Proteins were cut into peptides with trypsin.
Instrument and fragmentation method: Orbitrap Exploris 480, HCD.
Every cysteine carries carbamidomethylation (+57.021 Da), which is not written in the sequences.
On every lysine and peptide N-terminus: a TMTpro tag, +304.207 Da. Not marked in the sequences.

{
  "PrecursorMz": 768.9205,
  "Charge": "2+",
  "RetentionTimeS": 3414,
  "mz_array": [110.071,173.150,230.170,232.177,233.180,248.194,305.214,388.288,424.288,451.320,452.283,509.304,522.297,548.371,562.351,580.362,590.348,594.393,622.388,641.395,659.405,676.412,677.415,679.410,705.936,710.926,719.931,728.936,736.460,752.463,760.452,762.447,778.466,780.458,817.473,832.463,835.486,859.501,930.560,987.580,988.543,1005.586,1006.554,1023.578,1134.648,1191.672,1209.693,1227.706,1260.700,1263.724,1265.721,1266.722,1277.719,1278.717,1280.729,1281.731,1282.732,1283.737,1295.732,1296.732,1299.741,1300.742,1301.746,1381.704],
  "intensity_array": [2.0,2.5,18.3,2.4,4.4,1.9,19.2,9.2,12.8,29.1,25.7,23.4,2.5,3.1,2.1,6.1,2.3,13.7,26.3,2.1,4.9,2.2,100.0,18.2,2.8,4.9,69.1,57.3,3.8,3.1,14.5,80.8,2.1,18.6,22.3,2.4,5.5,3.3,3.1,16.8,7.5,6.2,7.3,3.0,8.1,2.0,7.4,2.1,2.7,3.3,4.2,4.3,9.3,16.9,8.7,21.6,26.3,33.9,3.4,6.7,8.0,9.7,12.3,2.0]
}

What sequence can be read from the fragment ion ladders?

The precursor, m/z 768.9205 with charge state 2+, has neutral mass 1535.826 Da.

The y series is read from the C-terminus and starts from water plus a proton (19.018):
y1 451.320: +432.302 = K(+304.21)
y2 580.362: +129.042 = E
y3 677.415: +97.053 = P
Whole peptide (MH+) minus the last y ion: 859.42 = a gap, not read here

b ladder, read from the N-terminal end, beginning with a proton (1.007):
b1 452.283: +451.276 = F with the terminal +304.21
b2 509.304: +57.021 = G
b3 622.388: +113.084 = L/I
b4 679.410: +57.022 = G

Given the precursor mass, the b ion at 679.410 and the y ion at 677.415 break bonds that are 181.02 apart: T(+79.97)

FGLGT(ph)PEK, calculated mass 1535.825 Da, is the peptide that was matched. Caveat: nothing in these steps tells L from I.

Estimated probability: 99%
Interpreted peaks: 451.320 y1 +K | 580.362 y2 +E | 677.415 y3 +P | 452.283 b1 +F | 509.304 b2 +G | 622.388 b3 +L | 679.410 b4 +G | 562.351 y2-H2O | 659.405 y3-H2O | 760.452 y4-H3PO4 | 817.473 y5-H3PO4 | 930.560 y6-H3PO4 | 987.580 y7-H3PO4 | 762.447 b5-H3PO4 | 859.501 b6-H3PO4 | 988.543 b7-H3PO4 | 424.288 a1 | 594.393 a3 | 719.931 parent-H3PO4(2+) | 305.214 whole tag